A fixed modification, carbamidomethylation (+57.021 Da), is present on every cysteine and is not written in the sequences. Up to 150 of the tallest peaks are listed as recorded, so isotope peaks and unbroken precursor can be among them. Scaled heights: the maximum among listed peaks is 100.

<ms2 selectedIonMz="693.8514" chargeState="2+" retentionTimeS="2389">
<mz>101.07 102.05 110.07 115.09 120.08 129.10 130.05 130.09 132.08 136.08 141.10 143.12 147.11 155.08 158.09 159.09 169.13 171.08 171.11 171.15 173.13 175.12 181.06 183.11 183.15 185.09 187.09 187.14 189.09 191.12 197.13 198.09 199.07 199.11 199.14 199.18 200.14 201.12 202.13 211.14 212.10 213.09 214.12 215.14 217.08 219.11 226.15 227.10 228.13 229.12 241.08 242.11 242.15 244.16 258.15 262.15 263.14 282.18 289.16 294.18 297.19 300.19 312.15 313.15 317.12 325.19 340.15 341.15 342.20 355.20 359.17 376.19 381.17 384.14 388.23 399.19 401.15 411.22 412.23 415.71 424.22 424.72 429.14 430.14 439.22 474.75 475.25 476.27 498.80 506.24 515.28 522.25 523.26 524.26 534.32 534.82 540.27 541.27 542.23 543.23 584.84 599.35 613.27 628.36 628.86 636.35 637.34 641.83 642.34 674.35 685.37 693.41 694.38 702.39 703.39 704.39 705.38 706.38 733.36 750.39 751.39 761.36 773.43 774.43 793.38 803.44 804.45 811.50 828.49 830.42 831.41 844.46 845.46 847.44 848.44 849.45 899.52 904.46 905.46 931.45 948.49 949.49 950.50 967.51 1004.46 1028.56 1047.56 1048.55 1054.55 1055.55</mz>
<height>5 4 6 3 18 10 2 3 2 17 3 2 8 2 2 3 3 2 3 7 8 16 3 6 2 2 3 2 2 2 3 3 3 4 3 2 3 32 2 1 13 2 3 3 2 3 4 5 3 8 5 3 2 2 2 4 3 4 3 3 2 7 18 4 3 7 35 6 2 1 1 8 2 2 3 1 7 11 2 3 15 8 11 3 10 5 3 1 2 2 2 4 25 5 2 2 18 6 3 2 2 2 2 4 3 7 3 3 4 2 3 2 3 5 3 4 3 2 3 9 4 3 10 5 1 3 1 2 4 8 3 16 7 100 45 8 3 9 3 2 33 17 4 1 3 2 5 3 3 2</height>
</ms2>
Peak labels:
ion	m/z
y(1)	175.12
y(2)	262.15
y(3)	376.19
y(4)	523.26
y(5)	636.35
y(6)	750.39
y(7)	847.44
y(7)++	424.22
y(8)	948.49
y(8)++	474.75
y(9)	1047.56
b(2)	241.08
b(3)	340.15
b(4)	439.22
b(5)	540.27
y(1)-NH3	158.09
y(3)-NH3	359.17
y(4)-NH3	506.24
y(7)-NH3	830.42
y(7)-NH3++	415.71
y(8)-NH3	931.45
y(9)-H2O++	515.28
b(5)-H2O	522.25
a(2)	213.09
a(3)	312.15
a(4)	411.22
int(TP-CO)	171.11
int(VV-CO)	171.15
int(VT-CO)	173.13
int(VT-H2O)	183.11
int(TP)	199.11
int(VV)	199.14
int(NI-CO)	200.14
int(VT)	201.12
int(PN)	212.10
int(NI)	228.13
int(EV)	229.12
int(VVT-H2O)	282.18
int(VVT)	300.19
int(PNI)	325.19
immonium Q	101.07
immonium E	102.05
immonium F	120.08
int(VT) isotope	202.13
b(3) isotope	341.15
a(4) isotope	412.23
y(7)++ isotope	424.72
y(8)++ isotope	475.25
y(4) isotope	524.26
b(5) isotope	541.27
y(5) isotope	637.34
y(6) isotope	751.39
y(7) isotope	848.44
y(7) 2nd isotope	849.45
y(8) isotope	949.49
y(8) 2nd isotope	950.50
Peptide call: (-17.03)-QEVVTPNIFNSR (0.99)
Elemental formula: C61H95N17O20
Calculated monoisotopic mass: 1385.6939 Da
Error: -4.1 ppm
Matched intensity: 65%
Source protein: Threonine--tRNA ligase 1, cytoplasmic (TARS1, P26639)
Protein positions: 370-381
Observed mass: 1385.688 Da
Order not shown by the fragments: Q1-E2

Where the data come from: The sample comes from Homo sapiens. Experimental condition: run type: fraction series; strain: HCCLM3; material: cells; health: hepatocellular carcinoma; method: Q Exactive, data-dependent LC-MS/MS. Fragmentation technique: HCD.